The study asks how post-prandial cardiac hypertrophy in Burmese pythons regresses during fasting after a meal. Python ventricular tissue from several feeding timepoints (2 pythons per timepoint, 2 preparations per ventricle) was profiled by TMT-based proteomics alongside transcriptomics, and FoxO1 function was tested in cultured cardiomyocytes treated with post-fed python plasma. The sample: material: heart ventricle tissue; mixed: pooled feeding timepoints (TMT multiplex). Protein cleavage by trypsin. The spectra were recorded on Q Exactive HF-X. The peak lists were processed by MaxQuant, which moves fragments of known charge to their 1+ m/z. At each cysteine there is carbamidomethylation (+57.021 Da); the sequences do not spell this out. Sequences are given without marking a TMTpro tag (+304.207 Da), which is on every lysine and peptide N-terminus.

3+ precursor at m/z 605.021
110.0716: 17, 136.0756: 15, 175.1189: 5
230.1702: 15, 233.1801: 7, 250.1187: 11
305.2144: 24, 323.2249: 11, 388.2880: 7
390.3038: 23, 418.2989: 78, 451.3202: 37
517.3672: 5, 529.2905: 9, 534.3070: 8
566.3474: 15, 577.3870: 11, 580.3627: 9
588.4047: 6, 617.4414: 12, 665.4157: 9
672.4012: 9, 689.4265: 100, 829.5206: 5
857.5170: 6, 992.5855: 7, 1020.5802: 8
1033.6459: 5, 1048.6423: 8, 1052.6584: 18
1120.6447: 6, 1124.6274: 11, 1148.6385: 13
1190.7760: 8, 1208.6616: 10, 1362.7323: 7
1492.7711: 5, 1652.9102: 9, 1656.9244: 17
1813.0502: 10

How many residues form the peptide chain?
The peptide has 10 residues.

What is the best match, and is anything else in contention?
RLDPAYQVDK
Posterior probability: 99%
Runners-up: none

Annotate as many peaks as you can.
451.3202 y1, 566.3474 y2, 665.4157 y3, 1124.6274 y7, 689.4265 b3, 857.5170 b5, 1020.5802 b6, 1148.6385 b7, 1362.7323 b9, 672.4012 b3-NH3, 829.5206 a5, 992.5855 a6, 1120.6447 a7, 1813.0502 prec, 136.0756 immonium Y, 305.2144 intact tag

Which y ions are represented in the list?
y1, y2, y3 and y7.